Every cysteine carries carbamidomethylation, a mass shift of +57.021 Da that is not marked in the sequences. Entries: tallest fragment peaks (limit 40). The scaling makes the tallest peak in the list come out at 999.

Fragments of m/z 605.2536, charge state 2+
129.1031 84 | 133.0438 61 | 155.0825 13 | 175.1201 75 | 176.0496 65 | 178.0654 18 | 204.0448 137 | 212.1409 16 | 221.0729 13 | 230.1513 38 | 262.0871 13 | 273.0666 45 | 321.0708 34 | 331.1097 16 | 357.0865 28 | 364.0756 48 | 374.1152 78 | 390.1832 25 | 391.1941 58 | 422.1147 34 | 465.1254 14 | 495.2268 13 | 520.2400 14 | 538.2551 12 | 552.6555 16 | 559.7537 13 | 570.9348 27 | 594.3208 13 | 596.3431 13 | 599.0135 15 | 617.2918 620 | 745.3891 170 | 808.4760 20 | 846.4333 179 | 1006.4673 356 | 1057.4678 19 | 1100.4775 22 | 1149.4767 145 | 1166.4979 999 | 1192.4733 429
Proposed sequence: [Carbamyl]-CCTKPESER [0.90]
Modified residues: carbamylation on the N-terminus | Chemical formula: C45H76N16O19S2 | Calculated monoisotopic mass: 1208.4914 Da | Share of listed intensity explained: 47% | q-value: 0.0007 | Neutral mass: 1208.493 Da
Peaks accounted for: 133.0438 imm(C(cam)); 175.1201 y_1; 176.0496 a_1; 204.0448 b_1; 212.1409 int TK-H2O; 230.1513 int TK; 262.0871 int CT; 364.0756 b_2; 390.1832 int CTK; 391.1941 y_3; 465.1254 b_3; 495.2268 y_8-NH3++; 520.2400 y_4; 617.2918 y_5; 745.3891 y_6; 846.4333 y_7; 1006.4673 y_8

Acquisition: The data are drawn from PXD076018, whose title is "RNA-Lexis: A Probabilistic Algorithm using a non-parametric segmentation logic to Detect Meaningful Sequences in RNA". The sample material stems from Homo sapiens. The enzyme used for digestion was trypsin. The instrument was Orbitrap Exploris 480. Charge deconvolution was applied to those fragments whose charge was readable.